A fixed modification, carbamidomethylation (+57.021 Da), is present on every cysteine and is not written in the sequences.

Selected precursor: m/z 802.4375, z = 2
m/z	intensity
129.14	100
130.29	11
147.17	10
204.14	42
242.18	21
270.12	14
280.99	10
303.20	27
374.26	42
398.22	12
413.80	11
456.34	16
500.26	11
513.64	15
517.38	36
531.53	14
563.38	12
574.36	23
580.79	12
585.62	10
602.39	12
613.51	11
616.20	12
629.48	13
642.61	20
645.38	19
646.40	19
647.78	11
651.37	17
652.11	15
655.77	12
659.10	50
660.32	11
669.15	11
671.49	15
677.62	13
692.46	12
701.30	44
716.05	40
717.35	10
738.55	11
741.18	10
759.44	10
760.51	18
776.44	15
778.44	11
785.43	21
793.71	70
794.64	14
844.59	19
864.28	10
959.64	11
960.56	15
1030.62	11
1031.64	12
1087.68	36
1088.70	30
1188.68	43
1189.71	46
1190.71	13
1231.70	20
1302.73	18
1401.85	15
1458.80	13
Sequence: SSLKTGADKAAAEAVGK (prob. 99%)
Precursor mass error: +1.7 ppm; Intensity explained: 49%; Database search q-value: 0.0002; Protein: Large ribosomal subunit protein uL18 (rplR, A9W4S4); Protein positions: 63-79; Taxon: Methylorubrum extorquens; Order not shown by the fragments: S1-L3, G6-D8, K9-E13, G16-K17
Fragment annotation:
129.14 y1-H2O
147.17 y1 or a2
204.14 y2
270.12 b3-H2O
303.20 y3
374.26 y4
398.22 b4-H2O
500.26 b5-NH3
517.38 b5
574.36 y6 or b6
645.38 y7 or b7
651.37 b14++
659.10 y14++
760.51 b8
793.71 p-H2O++
844.59 y9
959.64 y10 or b10
1030.62 y11 or b11
1087.68 y12
1088.70 y12 isotope
1188.68 y13

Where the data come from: Source species: Methylorubrum extorquens PA1. Conditions of this sample: strain: PA1; material: bacterial cells. Enzyme used for proteolysis: trypsin. Recorded with HCD fragmentation (instrument: Orbitrap Fusion). Fragment tolerance: 0.5 m/z.